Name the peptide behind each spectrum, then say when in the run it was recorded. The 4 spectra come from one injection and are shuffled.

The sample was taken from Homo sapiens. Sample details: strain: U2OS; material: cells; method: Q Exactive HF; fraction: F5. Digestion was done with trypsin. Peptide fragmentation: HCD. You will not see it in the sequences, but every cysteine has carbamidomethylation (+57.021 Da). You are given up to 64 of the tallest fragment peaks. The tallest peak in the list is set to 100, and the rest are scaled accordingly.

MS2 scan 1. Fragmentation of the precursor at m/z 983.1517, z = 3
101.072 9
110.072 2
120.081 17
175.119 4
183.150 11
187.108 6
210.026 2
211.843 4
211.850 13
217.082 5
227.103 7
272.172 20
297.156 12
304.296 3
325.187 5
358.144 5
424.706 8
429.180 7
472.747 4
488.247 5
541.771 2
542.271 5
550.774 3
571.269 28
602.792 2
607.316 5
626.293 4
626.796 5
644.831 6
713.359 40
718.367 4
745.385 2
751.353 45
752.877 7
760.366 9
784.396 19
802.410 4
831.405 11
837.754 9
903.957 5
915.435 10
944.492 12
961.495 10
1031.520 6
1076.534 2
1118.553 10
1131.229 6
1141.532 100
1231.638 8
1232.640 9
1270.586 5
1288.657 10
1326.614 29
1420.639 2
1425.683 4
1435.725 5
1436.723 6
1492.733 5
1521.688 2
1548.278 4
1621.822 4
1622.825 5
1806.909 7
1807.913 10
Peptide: MRETLEALSSLGFSVGQPEMAPQSEPR
Match confidence: firm, 99%
Could also be: none
Assignments: [(101.072, "imm Q"), (120.081, "imm F"), (175.119, "y1"), (187.108, "internal SV"), (217.082, "internal SE"), (227.103, "internal PE"), (272.172, "y2"), (297.156, "internal APQ"), (358.144, "internal PEM"), (429.180, "internal PEMA"), (472.747, "b8^2"), (488.247, "y4"), (550.774, "b10-H2O^2"), (571.269, "y10^2"), (607.316, "b11-H2O^2"), (626.293, "y11-H2O^2"), (626.796, "y11-H2O^2 M+1"), (644.831, "b12^2"), (713.359, "y6"), (718.367, "b13^2"), (752.877, "b14-H2O^2"), (760.366, "b6"), (784.396, "y7"), (802.410, "b15-H2O^2"), (831.405, "b7"), (903.957, "b17^2"), (915.435, "y8"), (944.492, "b8"), (1031.520, "b9"), (1118.553, "b10"), (1141.532, "y10"), (1231.638, "b11"), (1232.640, "b11 M+1"), (1288.657, "b12"), (1326.614, "y12"), (1425.683, "y13"), (1435.725, "b13"), (1436.723, "b13 M+1"), (1621.822, "b15"), (1622.825, "b15 M+1"), (1806.909, "b17"), (1807.913, "b17 M+1")]
RT (min): 52.6

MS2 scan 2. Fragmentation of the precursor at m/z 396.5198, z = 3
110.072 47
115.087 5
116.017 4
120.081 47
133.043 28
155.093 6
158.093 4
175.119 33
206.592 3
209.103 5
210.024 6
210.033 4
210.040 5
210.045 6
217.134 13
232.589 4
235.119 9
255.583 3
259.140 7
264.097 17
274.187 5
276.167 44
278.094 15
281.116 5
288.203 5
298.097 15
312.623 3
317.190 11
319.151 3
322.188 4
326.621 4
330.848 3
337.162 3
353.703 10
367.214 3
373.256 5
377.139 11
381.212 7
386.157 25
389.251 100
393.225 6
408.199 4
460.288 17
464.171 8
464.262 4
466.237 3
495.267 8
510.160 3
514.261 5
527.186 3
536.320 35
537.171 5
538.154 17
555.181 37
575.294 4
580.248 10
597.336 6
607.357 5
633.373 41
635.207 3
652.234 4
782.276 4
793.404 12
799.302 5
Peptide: CPHCPFITR
Match confidence: firm, 98%
Could also be: none
Assignments: [(110.072, "imm H"), (120.081, "imm F"), (133.043, "a1"), (158.093, "y1-NH3"), (175.119, "y1"), (235.119, "internal PH"), (259.140, "y2-NH3"), (276.167, "y2"), (278.094, "b4^2"), (298.097, "internal HC"), (317.190, "y5^2"), (326.621, "b5^2"), (377.139, "b3-H2O"), (389.251, "y3"), (514.261, "y8^2"), (527.186, "a4"), (536.320, "y4"), (537.171, "b4-H2O"), (555.181, "b4"), (633.373, "y5"), (652.234, "b5"), (793.404, "y6"), (799.302, "b6")]
RT (min): 14.9

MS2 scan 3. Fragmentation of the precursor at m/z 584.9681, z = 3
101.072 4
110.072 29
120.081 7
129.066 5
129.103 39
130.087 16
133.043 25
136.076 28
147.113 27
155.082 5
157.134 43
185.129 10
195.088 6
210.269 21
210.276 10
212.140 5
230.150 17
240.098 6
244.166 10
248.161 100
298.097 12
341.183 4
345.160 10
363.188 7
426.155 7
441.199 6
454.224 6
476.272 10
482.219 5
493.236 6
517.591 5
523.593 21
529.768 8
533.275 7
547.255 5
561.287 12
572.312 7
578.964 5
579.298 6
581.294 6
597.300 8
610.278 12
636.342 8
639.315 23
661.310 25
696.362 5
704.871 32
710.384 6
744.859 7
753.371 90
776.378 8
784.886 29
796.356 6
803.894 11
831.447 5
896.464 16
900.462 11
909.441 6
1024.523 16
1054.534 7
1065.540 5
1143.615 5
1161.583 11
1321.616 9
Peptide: ALCHQWLRPDLN[Deamidated]TK
Match confidence: firm, 99%
Could also be: none
Assignments: [(101.072, "imm Q"), (110.072, "imm H"), (129.103, "y1-H2O"), (130.087, "y1-NH3"), (133.043, "imm C(cam)"), (147.113, "y1"), (157.134, "a2"), (185.129, "b2"), (230.150, "y2-H2O"), (248.161, "y2"), (298.097, "internal CH"), (345.160, "b3"), (363.188, "y3"), (426.155, "internal CHQ"), (441.199, "internal PDLN[Deamidated]"), (454.224, "a4"), (476.272, "y4"), (482.219, "b4"), (523.593, "y12^3"), (533.275, "b8^2"), (561.287, "y13^3"), (572.312, "y9^2"), (578.964, "p-H2O^3"), (579.298, "p-NH3^3"), (610.278, "b5"), (636.342, "y10^2"), (639.315, "b10^2"), (696.362, "y11-NH3^2"), (704.871, "y11^2"), (744.859, "b12-NH3^2"), (753.371, "b12^2"), (776.378, "y12-NH3^2"), (784.886, "y12^2"), (796.356, "b6"), (803.894, "b13^2"), (909.441, "b7"), (1065.540, "b8"), (1143.615, "y9")]
RT (min): 27.8

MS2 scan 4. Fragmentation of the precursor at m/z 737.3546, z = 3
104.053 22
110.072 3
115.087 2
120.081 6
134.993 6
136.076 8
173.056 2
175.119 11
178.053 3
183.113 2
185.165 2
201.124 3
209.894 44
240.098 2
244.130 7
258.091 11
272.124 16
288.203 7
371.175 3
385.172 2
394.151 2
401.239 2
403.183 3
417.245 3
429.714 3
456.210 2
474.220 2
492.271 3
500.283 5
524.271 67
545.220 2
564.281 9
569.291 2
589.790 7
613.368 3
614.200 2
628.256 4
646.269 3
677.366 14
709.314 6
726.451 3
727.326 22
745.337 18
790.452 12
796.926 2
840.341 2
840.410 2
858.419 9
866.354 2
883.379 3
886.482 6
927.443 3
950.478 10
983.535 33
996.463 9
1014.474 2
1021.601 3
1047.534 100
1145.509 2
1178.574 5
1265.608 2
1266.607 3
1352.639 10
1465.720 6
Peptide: DGVADSTVISSMPCLLM[Oxidation]ELR
Match confidence: firm, 99%
Could also be: none
Assignments: [(104.053, "imm M"), (173.056, "b2"), (175.119, "y1"), (183.113, "internal TV-H2O"), (201.124, "internal TV"), (244.130, "a3"), (258.091, "internal PC"), (272.124, "b3"), (288.203, "y2"), (371.175, "internal PCL"), (401.239, "internal STVI"), (403.183, "internal DSTV"), (417.245, "y3"), (492.271, "y8-CH4SO^2"), (500.283, "y4-CH4SO"), (524.271, "y8^2"), (545.220, "b6"), (564.281, "y4"), (589.790, "y9^2"), (613.368, "y5-CH4SO"), (628.256, "b7-H2O"), (646.269, "b7"), (677.366, "y5"), (726.451, "y6-CH4SO"), (727.326, "b8-H2O"), (745.337, "b8"), (790.452, "y6"), (840.410, "b9-H2O"), (858.419, "b9"), (886.482, "y7-CH4SO"), (927.443, "b10-H2O"), (950.478, "y7"), (983.535, "y8-CH4SO"), (1014.474, "b11-H2O"), (1047.534, "y8"), (1145.509, "b12-H2O"), (1178.574, "y9"), (1265.608, "y10"), (1266.607, "y10 M+1"), (1352.639, "y11"), (1465.720, "y12")]
RT (min): 66.7